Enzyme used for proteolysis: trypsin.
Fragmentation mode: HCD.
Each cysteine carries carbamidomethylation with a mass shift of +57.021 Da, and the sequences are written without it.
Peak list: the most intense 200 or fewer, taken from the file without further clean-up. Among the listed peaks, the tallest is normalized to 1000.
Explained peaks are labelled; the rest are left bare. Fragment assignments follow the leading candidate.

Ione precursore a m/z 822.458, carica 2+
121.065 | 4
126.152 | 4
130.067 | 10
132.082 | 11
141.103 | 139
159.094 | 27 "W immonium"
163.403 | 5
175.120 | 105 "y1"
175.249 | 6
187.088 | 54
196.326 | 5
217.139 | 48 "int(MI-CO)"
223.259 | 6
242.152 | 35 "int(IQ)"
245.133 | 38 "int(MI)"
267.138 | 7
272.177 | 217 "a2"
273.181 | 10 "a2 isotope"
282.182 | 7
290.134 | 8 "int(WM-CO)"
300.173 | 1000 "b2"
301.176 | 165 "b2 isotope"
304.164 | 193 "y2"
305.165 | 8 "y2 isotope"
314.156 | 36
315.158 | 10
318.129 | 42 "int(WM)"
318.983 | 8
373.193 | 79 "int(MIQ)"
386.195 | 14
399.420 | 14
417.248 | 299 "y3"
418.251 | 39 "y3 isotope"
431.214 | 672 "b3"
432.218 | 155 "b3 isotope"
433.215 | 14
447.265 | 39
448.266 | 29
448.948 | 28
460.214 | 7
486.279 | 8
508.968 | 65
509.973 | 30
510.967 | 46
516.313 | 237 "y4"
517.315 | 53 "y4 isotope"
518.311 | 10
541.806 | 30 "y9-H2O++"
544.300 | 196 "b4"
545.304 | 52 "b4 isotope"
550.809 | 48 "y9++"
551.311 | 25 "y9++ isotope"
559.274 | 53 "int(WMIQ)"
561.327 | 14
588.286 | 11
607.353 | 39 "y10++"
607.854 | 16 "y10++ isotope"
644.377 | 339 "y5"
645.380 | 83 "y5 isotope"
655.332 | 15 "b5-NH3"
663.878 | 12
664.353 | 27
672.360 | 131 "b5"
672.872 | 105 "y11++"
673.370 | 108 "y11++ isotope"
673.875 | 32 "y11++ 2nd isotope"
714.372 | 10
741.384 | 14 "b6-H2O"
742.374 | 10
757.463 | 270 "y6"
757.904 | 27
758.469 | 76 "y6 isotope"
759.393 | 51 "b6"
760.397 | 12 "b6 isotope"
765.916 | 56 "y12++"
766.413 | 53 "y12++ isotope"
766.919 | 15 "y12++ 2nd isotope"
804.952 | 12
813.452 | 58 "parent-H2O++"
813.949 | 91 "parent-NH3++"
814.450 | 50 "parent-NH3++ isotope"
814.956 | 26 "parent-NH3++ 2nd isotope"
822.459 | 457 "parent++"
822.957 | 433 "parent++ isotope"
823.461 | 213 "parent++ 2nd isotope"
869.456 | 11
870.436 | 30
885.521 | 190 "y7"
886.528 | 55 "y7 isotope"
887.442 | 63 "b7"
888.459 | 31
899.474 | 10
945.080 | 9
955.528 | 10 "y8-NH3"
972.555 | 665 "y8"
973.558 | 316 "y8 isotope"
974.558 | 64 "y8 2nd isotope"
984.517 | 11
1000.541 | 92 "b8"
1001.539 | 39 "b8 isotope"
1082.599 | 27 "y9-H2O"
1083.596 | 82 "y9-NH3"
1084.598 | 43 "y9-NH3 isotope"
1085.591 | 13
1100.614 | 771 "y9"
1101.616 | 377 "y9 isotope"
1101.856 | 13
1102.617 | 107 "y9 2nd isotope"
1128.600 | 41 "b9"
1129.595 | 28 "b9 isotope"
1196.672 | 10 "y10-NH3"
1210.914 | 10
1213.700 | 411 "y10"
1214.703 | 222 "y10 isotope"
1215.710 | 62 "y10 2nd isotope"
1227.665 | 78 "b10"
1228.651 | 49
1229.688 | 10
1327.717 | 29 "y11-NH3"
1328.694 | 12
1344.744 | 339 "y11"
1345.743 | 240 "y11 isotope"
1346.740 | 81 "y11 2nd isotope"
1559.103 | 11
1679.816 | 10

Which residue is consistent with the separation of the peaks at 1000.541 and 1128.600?
The two peaks differ by 128.059; this matches glutamine (Q), residue mass 128.059.

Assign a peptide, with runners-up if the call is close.
LWMIQSQIQVIER 99%